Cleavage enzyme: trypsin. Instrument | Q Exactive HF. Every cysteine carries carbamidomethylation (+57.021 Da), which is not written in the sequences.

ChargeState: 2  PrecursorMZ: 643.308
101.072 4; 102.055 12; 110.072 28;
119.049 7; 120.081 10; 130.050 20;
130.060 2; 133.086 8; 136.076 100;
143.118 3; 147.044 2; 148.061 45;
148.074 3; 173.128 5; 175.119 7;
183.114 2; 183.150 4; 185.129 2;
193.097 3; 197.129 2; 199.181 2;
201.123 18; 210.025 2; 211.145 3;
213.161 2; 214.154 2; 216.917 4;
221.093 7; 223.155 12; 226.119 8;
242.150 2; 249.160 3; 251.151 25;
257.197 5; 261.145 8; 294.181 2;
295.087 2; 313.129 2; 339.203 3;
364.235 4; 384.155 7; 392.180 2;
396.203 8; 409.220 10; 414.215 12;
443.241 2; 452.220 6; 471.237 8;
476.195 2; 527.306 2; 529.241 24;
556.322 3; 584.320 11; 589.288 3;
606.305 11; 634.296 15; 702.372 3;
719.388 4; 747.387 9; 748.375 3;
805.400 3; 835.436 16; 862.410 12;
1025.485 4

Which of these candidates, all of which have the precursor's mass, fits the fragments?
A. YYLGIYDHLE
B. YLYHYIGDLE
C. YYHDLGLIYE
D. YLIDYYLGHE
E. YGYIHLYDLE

The answer is E.

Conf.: high
Assigned peaks: 136.076 is immonium Y, 148.061 is y1, 110.072 is immonium H, 251.151 is int. IH, 529.241 is int. HLYD, 130.050 is y1-H2O, 634.296 is b5, 223.155 is int. IH-CO, 414.215 is int. YIH, 102.055 is immonium E, 606.305 is a5, 747.387 is b6, 261.145 is y2, 471.237 is int. GYIH, 221.093 is b2, 384.155 is b3, 1025.485 is b8, 719.388 is a6, 364.235 is int. IHL, 193.097 is a2